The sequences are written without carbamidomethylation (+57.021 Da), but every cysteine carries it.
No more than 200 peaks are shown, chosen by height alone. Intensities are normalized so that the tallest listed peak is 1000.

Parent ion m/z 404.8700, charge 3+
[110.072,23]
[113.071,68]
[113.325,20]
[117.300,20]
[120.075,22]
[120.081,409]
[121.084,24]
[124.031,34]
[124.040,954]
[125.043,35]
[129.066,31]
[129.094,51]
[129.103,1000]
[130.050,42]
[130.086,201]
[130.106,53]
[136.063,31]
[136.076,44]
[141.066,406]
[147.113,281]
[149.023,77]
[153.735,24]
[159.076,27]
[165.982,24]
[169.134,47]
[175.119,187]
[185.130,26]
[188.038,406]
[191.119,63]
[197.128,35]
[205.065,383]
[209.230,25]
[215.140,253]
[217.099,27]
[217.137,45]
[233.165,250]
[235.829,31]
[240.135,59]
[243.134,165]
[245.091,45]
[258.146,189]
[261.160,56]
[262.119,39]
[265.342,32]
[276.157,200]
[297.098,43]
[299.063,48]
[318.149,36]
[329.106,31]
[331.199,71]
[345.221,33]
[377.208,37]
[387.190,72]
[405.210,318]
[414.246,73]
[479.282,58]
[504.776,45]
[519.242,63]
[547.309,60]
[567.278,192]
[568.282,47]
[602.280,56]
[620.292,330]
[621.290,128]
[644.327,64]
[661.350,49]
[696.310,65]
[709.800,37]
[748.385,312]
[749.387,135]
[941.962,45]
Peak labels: 120.081 is imm. F, 121.084 is imm. F M+1, 129.103 is y1-H2O, 130.086 is y1-NH3, 130.106 is y1-H2O M+1, 141.066 is b2-CH4SO, 147.113 is y1, 205.065 is b2, 258.146 is y2-H2O, 276.157 is y2, 318.149 is b3, 387.190 is y3-H2O, 504.776 is y8 2+, 519.242 is y4, 602.280 is y5-H2O, 620.292 is y5, 621.290 is y5 M+1, 748.385 is y6, 749.387 is y6 M+1
Peptide: GM[+15.9949]LFKTNEEK, probability 99%
Modifications: oxidation on M2; Explained intensity: 48%; Protein match: Serpin B8 (SERPINB8, P50452); Position in protein: 182-191; Precursor neutral mass: 1211.588 Da; Order not fixed by the main ion series: G1-M2, N7-E8

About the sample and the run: Taxon: Homo sapiens. The enzyme used for digestion was trypsin. Fragmentation: HCD.